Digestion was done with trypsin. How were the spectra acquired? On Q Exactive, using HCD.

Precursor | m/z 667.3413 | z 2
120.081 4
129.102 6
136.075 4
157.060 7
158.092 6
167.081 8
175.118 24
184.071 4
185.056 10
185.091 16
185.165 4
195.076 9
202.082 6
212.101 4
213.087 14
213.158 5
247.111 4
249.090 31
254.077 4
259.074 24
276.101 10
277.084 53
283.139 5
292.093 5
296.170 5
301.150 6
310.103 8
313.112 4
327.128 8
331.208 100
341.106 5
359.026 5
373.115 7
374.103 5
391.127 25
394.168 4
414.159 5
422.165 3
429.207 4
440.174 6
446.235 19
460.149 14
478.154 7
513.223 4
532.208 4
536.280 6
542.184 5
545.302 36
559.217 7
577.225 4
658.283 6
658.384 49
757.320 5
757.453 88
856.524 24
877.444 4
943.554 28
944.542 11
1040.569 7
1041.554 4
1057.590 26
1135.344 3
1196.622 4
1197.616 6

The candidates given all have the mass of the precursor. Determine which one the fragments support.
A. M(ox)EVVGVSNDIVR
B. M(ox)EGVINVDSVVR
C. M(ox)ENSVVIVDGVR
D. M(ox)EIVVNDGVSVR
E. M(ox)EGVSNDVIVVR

C, namely M(ox)ENSVVIVDGVR.

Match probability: 99%
Fragment ions: y3 = 331.21 | y7 = 757.45 | b2 = 277.08 | y6 = 658.38 | y5 = 545.30 | a2 = 249.09 | y9 = 943.55 | y10 = 1057.59 | b3 = 391.13 | b2-H2O = 259.07 | y1 = 175.12 | y8 = 856.52 | y4 = 446.24 | b2-CH4SO = 213.09 | b4-H2O = 460.15 | b3-CH4SO = 327.13 | b4 = 478.15 | b5-H2O = 559.22 | y10-NH3 = 1040.57 | b3-H2O = 373.12 | y1-NH3 = 158.09 | internal-NS = 202.08 | internal-NSV = 301.15 | b6-H2O = 658.28 | b4-CH4SO = 414.16 | internal-VI = 213.16 | internal-NSV-H2O = 283.14 | b3-NH3 = 374.10 | y4-NH3 = 429.21 | internal-VI-CO = 185.17 | internal-NS-H2O = 184.07 | b5 = 577.23